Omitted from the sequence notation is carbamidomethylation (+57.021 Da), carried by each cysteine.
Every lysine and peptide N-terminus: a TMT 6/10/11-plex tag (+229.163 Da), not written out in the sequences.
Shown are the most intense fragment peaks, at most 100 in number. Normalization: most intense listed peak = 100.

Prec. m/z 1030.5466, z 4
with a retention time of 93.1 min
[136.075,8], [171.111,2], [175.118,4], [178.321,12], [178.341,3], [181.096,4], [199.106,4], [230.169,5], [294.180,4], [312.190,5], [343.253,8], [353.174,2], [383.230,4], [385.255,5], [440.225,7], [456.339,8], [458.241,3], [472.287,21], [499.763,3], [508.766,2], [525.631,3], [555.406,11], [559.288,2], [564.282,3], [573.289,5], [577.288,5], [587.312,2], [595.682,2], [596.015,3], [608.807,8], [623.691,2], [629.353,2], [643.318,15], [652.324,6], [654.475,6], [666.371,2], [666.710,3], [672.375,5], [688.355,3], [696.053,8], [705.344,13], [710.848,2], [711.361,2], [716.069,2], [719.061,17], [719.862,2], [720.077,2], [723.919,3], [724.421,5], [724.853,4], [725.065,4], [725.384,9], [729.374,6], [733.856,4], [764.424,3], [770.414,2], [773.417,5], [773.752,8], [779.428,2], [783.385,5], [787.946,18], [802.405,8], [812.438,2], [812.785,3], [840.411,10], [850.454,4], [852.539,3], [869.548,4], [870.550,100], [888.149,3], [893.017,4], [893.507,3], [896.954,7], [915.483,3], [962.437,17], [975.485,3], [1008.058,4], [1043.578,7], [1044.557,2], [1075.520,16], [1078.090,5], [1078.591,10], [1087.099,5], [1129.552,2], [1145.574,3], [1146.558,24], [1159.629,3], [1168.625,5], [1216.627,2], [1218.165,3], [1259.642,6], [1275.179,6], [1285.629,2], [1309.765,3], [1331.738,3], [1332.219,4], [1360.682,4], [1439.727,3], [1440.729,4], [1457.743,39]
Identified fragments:
y1: 175.118
y3: 385.255
y4: 472.287
y5: 587.312
y6: 688.355
y7: 802.405
y8: 962.437
y9: 1075.520
y10: 1146.558
y11: 1259.642
y12: 1360.682
y13: 1457.743
y13(2+): 729.374
b1: 343.253
b2: 456.339
b3: 555.406
b4: 654.475
b6: 870.550
b10: 1309.765
b11(2+): 723.919
b12(2+): 787.946
b12(3+): 525.631
b14(2+): 893.017
b14(3+): 595.682
b15(3+): 629.353
b16(2+): 1008.058
b16(3+): 672.375
b17(2+): 1043.578
b17(3+): 696.053
b18(2+): 1087.099
b18(3+): 725.065
b19(2+): 1168.625
b19(3+): 779.428
b20(2+): 1218.165
b20(3+): 812.438
b21(2+): 1275.179
b21(3+): 850.454
b22(3+): 888.149
b31(3+): 1216.627
y13-H2O: 1439.727
y13-NH3: 1440.729
b6-H2O: 852.539
b18-H2O(2+): 1078.090
b18-NH3(2+): 1078.591
b19-H2O(2+): 1159.629
internal PT-CO: 171.111
internal PT-H2O: 181.096
internal PT: 199.106
internal PLT-H2O: 294.180
internal PLT: 312.190
internal PTIA: 383.230
internal DPRA: 440.225
internal IALC: 458.241
internal PRADHQ: 705.344
imm Y: 136.075
whole tag: 230.169
b14(3+) isotope: 596.015
Hits: {"LLVVTDPRADHQPLTEASYVNLPTIALCNTDSPLR": "high"}
Chemical formula: C178[13C]4H297N48[15N]O57S; Calculated mass: 4118.1673 Da; Error: -2.4 ppm; Stretches of unproven order: T5-D6, P7-D10, P13-L14, P33-L34

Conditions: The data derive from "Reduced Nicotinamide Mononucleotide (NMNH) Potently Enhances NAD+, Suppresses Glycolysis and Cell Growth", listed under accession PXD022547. The sample comes from Homo sapiens. Recorded for this sample: material: cultured cells. The proteins had been digested by trypsin. Mass spectrometer: Orbitrap Fusion Lumos. Fragmentation method: HCD.